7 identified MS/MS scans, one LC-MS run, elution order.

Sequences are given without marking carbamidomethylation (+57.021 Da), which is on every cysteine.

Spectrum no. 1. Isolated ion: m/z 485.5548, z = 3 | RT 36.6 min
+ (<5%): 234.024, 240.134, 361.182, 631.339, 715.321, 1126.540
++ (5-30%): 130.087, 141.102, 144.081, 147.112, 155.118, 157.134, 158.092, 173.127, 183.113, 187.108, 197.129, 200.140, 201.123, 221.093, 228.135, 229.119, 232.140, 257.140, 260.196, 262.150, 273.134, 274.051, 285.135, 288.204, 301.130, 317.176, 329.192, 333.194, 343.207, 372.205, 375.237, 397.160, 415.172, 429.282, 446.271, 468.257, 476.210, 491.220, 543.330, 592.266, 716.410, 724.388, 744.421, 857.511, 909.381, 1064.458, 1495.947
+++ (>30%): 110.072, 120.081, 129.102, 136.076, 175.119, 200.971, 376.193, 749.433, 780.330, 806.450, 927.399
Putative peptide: INYHFGMTDNSR [high]
Precursor mass error: +1.2 ppm
Cleavages seen: 9 of 11
Peaks accounted for: H immonium 110.072, F immonium 120.081, Y immonium 136.076, y1-NH3 158.092, y1 175.119, a2 200.140, b2 228.135, internal HF-CO 257.140, y2 262.150, internal YH-CO 273.134, internal HF 285.135, internal YH 301.130, y3 376.193, internal NYH 415.172, y4 491.220, y5 592.266, b6-NH3 715.321, y7 780.330, y8-H2O 909.381, y8 927.399, y9 1064.458

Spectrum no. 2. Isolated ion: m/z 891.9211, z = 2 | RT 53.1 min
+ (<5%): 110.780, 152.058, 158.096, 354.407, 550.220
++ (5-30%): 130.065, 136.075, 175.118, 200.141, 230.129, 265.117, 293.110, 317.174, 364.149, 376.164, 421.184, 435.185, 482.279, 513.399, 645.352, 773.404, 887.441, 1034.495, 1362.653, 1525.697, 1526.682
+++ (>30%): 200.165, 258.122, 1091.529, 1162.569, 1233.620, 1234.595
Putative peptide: WAYEAAGFNQYGLHR [high]
Precursor mass error: +0.1 ppm
Cleavages seen: 11 of 14
Peaks accounted for: Y immonium 136.075, y1 175.118, a2 230.129, b2 258.122, internal YE-CO 265.117, internal YE 293.110, internal AYE 364.149, b3 421.184, internal AYEA 435.185, y4 482.279, b4 550.220, y5 645.352, y6 773.404, y7 887.441, y8 1034.495, y9 1091.529, y10 1162.569, y11 1233.620, y12 1362.653, y13 1525.697

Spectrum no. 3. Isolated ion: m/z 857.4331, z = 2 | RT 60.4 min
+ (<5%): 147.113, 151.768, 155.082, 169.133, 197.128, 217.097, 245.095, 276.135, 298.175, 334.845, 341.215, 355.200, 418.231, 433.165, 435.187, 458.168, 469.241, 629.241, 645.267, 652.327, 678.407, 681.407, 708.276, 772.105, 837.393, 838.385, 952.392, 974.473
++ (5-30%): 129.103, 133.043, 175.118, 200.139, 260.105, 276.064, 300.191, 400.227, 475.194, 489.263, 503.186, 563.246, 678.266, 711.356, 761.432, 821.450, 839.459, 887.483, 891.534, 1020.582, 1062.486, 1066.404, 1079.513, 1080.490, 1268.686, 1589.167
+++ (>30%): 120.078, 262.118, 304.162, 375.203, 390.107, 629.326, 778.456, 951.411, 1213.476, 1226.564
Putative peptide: FNLLFQNGQYAEAAK [high]
Precursor mass error: -0.3 ppm
Cleavages seen: 8 of 14
Peaks accounted for: y1-H2O 129.103, y1 147.113, y2-H2O 200.139, b2-NH3 245.095, b2 262.118, internal NLL 341.215, b3 375.203, y4-H2O 400.227, y4 418.231, internal YAEA 435.187, y5 489.263, y6 652.327, y10-NH3 1062.486, y10 1079.513, y11 1226.564
Probable second peptide in the scan: CDNIFDCLDGSDER, 2+, precursor 858.34. Ions: y1 175.118, b2 276.064, y2 304.162, b3 390.107, y5 563.246, y6 678.266, y9 1066.404, y10 1213.476

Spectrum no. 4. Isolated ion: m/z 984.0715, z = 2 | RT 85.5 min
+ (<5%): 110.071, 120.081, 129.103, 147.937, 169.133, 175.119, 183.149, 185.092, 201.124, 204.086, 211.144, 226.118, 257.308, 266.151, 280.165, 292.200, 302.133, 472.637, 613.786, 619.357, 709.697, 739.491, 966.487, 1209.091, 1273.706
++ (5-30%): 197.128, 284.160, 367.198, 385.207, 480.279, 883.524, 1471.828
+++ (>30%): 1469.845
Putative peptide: SPVTIPVQYVGSPILQLR [fairly high]
Precursor mass error: +1.7 ppm
Cleavages seen: 8 of 17
Peaks accounted for: internal PV-CO 169.133, y1 175.119, internal IP-CO 183.149, b2 185.092, internal PV 197.128, internal VT 201.124, internal IP 211.144, b3-H2O 266.151, b3 284.160, b4-H2O 367.198, b4 385.207, b5-H2O 480.279, y6 739.491, y8 883.524, y11 1273.706, y13 1469.845

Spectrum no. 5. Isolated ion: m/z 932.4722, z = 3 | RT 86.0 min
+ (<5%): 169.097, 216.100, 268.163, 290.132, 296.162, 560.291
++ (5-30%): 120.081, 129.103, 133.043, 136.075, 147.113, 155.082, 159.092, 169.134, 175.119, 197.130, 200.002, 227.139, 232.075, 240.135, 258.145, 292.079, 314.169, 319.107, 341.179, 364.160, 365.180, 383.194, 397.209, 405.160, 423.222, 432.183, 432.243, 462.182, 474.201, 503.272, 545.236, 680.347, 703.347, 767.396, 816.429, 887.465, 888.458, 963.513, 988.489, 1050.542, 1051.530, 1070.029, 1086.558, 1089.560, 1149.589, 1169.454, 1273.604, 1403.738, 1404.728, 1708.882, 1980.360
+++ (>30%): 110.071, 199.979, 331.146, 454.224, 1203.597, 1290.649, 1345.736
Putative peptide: (+42.01)-ALSCAISNEVPEHPVVSPVSGSIFEK [fairly high]
Precursor mass error: +3.6 ppm
Cleavages seen: 11 of 25
Peaks accounted for: H immonium 110.071, F immonium 120.081, y1-H2O 129.103, C(cam) immonium 133.043, y1 147.113, b2 227.139, y2-H2O 258.145, b3-H2O 296.162, b3 314.169, internal SCA 319.107, internal PVSG 341.179, internal PEH 364.160, y3 423.222, b4 474.201, b5 545.236, y7 767.396, y9 963.513, y10 1050.542, y13 1345.736, y16 1708.882
Probable second peptide in the scan: AVCMLSNTTAIAEAWAR, 2+, precursor 932.95. Ions: y1 175.119, b4 462.182, y4 503.272, y6 703.347, y7 816.429, y8 887.465, y10 1089.560, y12 1290.649

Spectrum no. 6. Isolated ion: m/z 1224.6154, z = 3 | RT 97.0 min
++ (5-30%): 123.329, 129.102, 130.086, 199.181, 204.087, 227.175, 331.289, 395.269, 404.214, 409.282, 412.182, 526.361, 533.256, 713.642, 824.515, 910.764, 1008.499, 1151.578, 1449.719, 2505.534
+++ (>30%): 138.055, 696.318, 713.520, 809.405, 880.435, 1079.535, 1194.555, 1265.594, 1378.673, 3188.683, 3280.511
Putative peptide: LLVSLVQANRDENQGIDQTQAIADAQALYEAGEK [fairly high]
Precursor mass error: -5.3 ppm
Cleavages seen: 14 of 33
Peaks accounted for: y1-H2O 129.102, y1-NH3 130.086, a2 199.181, b2 227.175, b4-H2O 395.269, y4 404.214, b5 526.361, y5 533.256, y6 696.318, y7 809.405, b8 824.515, y8 880.435, y9 1008.499, y10 1079.535, y11 1194.555, y12 1265.594, y13 1378.673, y14 1449.719

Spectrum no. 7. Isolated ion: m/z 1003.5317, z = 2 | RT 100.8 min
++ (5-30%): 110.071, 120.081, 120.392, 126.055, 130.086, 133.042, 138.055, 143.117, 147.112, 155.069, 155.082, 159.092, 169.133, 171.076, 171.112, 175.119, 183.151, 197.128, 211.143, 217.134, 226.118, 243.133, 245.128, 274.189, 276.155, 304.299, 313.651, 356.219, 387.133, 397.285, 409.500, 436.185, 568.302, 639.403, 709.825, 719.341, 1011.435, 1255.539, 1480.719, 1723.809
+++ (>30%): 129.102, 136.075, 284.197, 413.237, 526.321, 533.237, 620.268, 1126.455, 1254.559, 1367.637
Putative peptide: LGIIEILKDYEVSPCEK [high]
Precursor mass error: +2.3 ppm
Cleavages seen: 14 of 16
Peaks accounted for: y1-H2O 129.102, y1-NH3 130.086, C(cam) immonium 133.042, Y immonium 136.075, a2 143.117, y1 147.112, b2 171.112, internal IE 243.133, y2 276.155, b3 284.197, internal IIE 356.219, internal PCE 387.133, b4 397.285, internal GIIE 413.237, y3 436.185, b5 526.321, y4 533.237, y5 620.268, b6 639.403, y6 719.341, y8 1011.435, y9 1126.455, y10 1254.559, y11 1367.637, y12 1480.719

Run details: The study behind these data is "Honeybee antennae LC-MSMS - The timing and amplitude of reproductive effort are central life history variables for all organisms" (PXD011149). The sample was taken from Apis mellifera. Nurse bee antennae homogenized in liquid nitrogen, urea/thiourea/CHAPS lysis, trypsin digestion, high pH reversed-phase fractionation into 7 fractions; nano-LC-MS/MS on Q Exactive HF with EASY-nLC 1200; label-free quantification in PEAKS. Proteolysis: trypsin.